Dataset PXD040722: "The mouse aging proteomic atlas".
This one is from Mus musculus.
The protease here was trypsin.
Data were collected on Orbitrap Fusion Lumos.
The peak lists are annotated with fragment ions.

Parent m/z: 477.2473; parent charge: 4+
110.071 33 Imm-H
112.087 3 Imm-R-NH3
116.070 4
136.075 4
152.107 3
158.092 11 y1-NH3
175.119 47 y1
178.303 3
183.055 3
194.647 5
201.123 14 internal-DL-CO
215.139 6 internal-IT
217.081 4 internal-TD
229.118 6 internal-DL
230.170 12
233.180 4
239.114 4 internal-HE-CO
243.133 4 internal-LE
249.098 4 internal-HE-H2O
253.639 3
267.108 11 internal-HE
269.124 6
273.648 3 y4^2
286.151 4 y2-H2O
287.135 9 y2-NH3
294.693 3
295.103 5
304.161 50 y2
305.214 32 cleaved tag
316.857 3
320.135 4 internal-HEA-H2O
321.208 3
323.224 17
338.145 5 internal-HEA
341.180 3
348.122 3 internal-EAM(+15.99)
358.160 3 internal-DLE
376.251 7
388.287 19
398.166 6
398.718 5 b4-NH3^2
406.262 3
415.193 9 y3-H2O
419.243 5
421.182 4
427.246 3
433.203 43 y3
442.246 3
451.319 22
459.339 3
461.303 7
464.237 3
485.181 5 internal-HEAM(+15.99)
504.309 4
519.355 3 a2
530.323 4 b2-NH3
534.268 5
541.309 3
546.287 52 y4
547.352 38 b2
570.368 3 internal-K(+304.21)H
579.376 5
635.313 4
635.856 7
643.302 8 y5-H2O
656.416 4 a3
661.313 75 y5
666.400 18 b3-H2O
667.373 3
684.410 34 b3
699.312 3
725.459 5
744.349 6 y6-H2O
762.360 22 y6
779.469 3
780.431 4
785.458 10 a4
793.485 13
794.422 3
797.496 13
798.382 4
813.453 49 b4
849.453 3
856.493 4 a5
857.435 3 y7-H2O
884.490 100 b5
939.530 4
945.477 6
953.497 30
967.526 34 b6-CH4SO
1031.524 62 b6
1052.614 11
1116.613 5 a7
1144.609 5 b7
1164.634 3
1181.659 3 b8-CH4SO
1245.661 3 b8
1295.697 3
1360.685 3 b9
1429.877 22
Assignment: NK(+304.21)HEAM(+15.99)ITDLEER
Reliability: 99%
Mods: a TMTpro tag on K2 and oxidation on M6
Error: +0.7 ppm
Cleavages seen: 11 of 12
From protein: Myosin-9 (Myh9, Q8VDD5)
Residues: 1023-1035
Observed mass: 1904.960 Da
Order not shown by the fragments: N1-K2